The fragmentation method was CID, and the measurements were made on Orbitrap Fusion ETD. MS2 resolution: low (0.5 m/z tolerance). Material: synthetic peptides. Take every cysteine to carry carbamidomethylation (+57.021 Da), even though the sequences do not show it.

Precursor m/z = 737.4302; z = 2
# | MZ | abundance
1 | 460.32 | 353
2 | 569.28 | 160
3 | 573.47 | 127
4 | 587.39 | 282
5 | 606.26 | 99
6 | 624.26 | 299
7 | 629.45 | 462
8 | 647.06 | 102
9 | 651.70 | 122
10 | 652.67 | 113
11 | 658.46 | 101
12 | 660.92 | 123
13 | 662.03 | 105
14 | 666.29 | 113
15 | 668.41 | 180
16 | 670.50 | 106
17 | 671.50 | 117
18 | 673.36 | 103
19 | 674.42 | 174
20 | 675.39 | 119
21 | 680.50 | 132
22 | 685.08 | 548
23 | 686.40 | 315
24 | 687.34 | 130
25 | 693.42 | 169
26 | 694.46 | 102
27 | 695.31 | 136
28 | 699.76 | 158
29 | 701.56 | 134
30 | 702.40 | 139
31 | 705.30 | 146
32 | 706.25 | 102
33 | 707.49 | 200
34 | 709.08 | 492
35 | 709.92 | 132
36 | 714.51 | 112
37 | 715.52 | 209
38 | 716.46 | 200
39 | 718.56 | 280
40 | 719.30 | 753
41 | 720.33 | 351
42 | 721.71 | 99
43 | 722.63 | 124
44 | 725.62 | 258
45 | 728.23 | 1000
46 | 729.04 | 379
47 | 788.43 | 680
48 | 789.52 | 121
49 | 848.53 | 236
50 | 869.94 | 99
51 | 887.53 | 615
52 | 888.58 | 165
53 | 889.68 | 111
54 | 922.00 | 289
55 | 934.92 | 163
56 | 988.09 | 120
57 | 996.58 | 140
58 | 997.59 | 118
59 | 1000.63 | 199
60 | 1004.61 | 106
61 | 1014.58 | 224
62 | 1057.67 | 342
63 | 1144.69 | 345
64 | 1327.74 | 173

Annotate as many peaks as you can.
460.32 = y4, 573.47 = y5, 674.42 = y6, 788.43 = y7, 887.53 = y8, 1000.63 = y9, 1057.67 = y10, 1144.69 = y11, 629.45 = y12++, 587.39 = b6, 686.40 = b7, 1014.58 = b10, 1327.74 = b13, 569.28 = b6-H2O, 668.41 = b7-H2O, 996.58 = b10-H2O, 728.23 = parent-H2O++, 687.34 = b7 isotope, 789.52 = y7 isotope, 888.58 = y8 isotope

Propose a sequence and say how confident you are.
1. SELSGLVNTISILK - 0.99

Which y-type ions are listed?
y4, y5, y6, y7, y8, y9, y10, y11 and y12.

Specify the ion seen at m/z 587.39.
Peak m/z 587.39 -> b6: the first 6 residues (SELSGL), charge 1+.